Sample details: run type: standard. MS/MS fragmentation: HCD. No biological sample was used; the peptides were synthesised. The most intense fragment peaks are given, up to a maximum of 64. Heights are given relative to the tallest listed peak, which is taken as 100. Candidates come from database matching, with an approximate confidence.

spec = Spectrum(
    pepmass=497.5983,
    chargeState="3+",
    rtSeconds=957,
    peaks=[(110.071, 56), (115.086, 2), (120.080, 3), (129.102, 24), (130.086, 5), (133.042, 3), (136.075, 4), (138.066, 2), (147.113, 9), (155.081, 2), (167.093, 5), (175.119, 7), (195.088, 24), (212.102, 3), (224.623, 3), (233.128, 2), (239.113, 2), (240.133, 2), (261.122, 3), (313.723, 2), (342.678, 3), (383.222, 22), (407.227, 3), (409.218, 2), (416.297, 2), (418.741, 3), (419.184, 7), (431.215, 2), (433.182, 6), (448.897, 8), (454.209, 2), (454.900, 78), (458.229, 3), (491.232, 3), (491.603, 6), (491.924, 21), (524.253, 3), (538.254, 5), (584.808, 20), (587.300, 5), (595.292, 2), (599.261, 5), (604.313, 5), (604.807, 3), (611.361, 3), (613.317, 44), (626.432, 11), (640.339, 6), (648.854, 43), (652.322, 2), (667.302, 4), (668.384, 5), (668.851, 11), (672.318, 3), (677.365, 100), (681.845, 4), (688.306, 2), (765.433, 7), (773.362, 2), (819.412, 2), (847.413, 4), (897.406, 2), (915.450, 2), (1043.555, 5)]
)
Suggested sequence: HGPRPC[Carbamidomethyl]C[Carbamidomethyl]PLLRK
ID confidence: 99%
Modifications: carbamidomethylation on C6 and carbamidomethylation on C7; Molecular formula: C63H107N23O15S2; Calculated mass: 1489.7758 Da; Precursor mass error: -1.9 ppm; Share of listed intensity explained: 55%; Bond coverage: 6 of 11
Ion assignments:
immonium H	110.071
y1-H2O+	129.102
y1-NH3+	130.086
immonium C(cam)	133.042
y1+	147.113
GP internal	155.081
a2+	167.093
b2+	195.088
b4++	224.623
y5++	313.723
y3+	416.297
b4-NH3+	431.215
b7++	433.182
precursor-H2O+++	491.603
precursor-NH3+++	491.924
b9++	538.254
y5+	626.432
y10-NH3++	640.339
y10++	648.854
y11-NH3++	668.851
y11++	677.365
b6-NH3+	688.306
y8+	1043.555